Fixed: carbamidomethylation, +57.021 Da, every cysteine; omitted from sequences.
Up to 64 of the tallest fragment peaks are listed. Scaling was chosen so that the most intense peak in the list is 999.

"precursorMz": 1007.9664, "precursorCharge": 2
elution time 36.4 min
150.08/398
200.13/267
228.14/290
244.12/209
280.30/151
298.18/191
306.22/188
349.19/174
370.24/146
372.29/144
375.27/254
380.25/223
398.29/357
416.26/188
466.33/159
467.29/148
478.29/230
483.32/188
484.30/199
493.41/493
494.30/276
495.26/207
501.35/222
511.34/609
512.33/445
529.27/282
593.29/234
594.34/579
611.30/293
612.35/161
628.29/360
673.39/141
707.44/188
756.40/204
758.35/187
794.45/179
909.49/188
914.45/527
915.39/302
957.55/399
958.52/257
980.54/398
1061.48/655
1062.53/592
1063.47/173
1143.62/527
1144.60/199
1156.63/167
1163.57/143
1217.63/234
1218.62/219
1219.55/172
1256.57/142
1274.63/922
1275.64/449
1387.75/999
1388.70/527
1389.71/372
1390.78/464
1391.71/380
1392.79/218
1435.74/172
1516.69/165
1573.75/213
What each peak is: 244.12 (b2), 398.29 (b4-17), 493.41 (y4), 501.35 (a5), 511.34 (b5-18), 529.27 (b5), 594.34 (y5), 611.30 (b6-17), 628.29 (b6), 794.45 (y7), 909.49 (y8), 980.54 (y9), 1143.62 (y10), 1144.60 (y10 13C), 1256.57 (y11-18), 1274.63 (y11), 1275.64 (y11 13C), 1387.75 (y12), 1388.70 (y12 13C)
Sequence: NENGNVIMYADTVTQSMK
Confidence: firm, 99%
Modified residues: none | Molecular formula: C83H135N23O31S2 | Monoisotopic mass: 2013.9136 Da | Precursor mass error: +2.3 ppm | Intensity explained: 41% | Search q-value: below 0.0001 | Protein's organism: Nitrosopumilus maritimus | Order taken from the database: N1-E2, N3-N5, T12-V13, Q15-K18

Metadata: Organism: Nitrosopumilus maritimus SCM1. Conditions of this sample: strain: SCM1; material: whole cells; medium: trace metal clean medium with 1 mM ammonia. The protease here was trypsin. What were the spectra measured on? Orbitrap Fusion. The fragment scans are low resolution (about ±0.5 m/z).